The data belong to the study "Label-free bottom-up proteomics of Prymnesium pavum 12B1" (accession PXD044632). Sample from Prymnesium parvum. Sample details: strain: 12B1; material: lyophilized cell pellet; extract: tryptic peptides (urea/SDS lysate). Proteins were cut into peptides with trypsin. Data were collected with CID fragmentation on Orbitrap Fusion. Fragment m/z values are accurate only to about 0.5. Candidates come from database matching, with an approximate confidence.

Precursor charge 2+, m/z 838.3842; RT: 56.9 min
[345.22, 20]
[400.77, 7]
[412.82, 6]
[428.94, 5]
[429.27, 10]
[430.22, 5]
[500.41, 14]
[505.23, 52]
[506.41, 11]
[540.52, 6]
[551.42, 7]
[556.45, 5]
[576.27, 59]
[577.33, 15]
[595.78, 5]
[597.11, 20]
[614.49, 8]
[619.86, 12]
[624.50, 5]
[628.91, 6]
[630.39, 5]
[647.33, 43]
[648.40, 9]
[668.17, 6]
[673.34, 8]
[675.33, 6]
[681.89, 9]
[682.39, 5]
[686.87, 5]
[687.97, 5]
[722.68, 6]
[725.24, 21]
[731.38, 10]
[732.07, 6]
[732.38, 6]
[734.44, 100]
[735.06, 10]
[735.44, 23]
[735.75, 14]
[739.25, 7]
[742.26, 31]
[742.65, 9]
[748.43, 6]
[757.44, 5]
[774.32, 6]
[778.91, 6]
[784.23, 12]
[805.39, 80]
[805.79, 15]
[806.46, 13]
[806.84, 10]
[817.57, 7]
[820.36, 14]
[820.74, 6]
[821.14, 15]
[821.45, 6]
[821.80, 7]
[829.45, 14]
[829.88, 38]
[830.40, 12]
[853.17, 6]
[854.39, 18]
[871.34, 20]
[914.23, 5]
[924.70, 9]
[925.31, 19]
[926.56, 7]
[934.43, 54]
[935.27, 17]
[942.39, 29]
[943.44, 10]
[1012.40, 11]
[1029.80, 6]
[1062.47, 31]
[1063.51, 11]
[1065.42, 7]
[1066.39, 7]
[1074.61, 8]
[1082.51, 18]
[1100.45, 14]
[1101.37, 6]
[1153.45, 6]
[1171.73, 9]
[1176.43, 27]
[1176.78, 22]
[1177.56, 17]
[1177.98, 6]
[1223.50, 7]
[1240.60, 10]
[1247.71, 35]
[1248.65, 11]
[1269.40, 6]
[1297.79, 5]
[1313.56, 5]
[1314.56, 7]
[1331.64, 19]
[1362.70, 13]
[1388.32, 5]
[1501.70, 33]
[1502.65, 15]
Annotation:
* 345.22 = y3
* 429.27 = b4
* 505.23 = y4
* 506.41 = y4 iso1
* 576.27 = y5
* 577.33 = y5 iso1
* 630.39 = y6-NH3
* 647.33 = y6
* 648.40 = y6 iso1
* 681.89 = y13^2+
* 725.24 = b7-NH3
* 731.38 = y14^2+
* 734.44 = y7
* 742.26 = b7
* 805.39 = y8
* 829.45 = parent-H2O^2+
* 854.39 = b8-NH3
* 871.34 = b8
* 925.31 = b9-NH3
* 934.43 = y9
* 935.27 = y9 iso1
* 942.39 = b9
* 943.44 = b9 iso1
* 1012.40 = b10-NH3
* 1062.47 = y10
* 1063.51 = y10 iso1
* 1082.51 = b11-H2O
* 1100.45 = b11
* 1101.37 = b11 iso1
* 1153.45 = b12-H2O
* 1176.43 = y11
* 1247.71 = y12
* 1248.65 = y12 iso1
* 1313.56 = b13-H2O
* 1314.56 = b13-NH3
* 1331.64 = b13
* 1362.70 = y13
* 1501.70 = b15
* 1502.65 = b15 iso1
Top candidate: VDVDANQEASAAC[+57.0215]GIR
Estimated confidence: very strong, 99%
Lower-ranked matches: nothing close
PTMs: carbamidomethylation on C13
Chemical formula: C66H110N22O27S
Backbone bonds with an ion: 13 of 15
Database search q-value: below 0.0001
Protein match: Thioredoxin domain-containing protein (AB1Y20_017319, A0AB34JM49)
Protein positions: 63-78
Protein's organism: Prymnesium parvum
Order not fixed by the main ion series: V1-D2, G14-I15